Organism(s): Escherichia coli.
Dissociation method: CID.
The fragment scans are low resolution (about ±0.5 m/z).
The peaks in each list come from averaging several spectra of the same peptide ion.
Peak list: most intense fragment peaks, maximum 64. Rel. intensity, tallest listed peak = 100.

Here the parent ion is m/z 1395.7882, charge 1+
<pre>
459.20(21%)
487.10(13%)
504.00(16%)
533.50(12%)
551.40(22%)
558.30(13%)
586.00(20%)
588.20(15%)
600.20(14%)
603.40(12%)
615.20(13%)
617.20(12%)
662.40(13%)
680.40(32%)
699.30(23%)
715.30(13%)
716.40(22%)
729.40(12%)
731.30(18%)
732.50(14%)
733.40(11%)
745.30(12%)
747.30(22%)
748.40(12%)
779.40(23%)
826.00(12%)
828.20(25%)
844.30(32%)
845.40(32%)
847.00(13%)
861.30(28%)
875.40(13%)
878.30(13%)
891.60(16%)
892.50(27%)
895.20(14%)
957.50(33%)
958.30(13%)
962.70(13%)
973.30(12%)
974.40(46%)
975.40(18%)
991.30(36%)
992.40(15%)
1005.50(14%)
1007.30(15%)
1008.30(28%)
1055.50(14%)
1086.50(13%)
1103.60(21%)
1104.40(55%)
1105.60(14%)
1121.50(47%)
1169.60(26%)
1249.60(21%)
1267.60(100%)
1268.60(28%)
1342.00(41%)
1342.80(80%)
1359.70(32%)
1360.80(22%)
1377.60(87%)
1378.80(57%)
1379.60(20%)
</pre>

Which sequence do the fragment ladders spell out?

The neutral mass of the precursor (m/z 1395.7882, 1+) is 1394.781 Da.

y ions: C-terminus first, starting mass water plus a proton (19.018):
y ion 680.40: +661.38 = an open gap
y ion 779.40: +99.00 = V
y ion 892.50: +113.10 = L/I
y ion 1055.50: +163.00 = Y
y ion 1169.60: +114.10 = N
MH+ minus the last y ion: 226.19 = a gap (could be E + P, or L/I + L/I, in either order)

b ions in order from the N-terminus, measured from a proton (1.007):
b ion 716.40: +715.39 = an open gap
b ion 845.40: +129.00 = E
b ion 974.40: +129.00 = E
b ion 1121.50: +147.10 = F
b ion 1249.60: +128.10 = K/Q
Beyond the last b ion, up to the whole peptide (MH+, less water): 128.18 = K/Q

That gives {226.19}NYLVEEF(K/Q)(K/Q); these steps do not settle the rest. Any L could be I.

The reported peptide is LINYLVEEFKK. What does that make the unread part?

- LI: calculated 226.168, observed 226.19
Calculated mass 1394.781 Da; observed 1394.781 Da.

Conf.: firm, 99%
Ions assigned: 1121.50 -> b9 | 974.40 -> b8 | 957.50 -> b8-NH3 | 680.40 -> y5 | 845.40 -> b7 | 892.50 -> y7 | 1169.60 -> y9 | 779.40 -> y6 | 716.40 -> b6 | 1249.60 -> b10 | 1103.60 -> b9-H2O | 975.40 -> b8 iso1 | 1055.50 -> y8 | 662.40 -> y5-H2O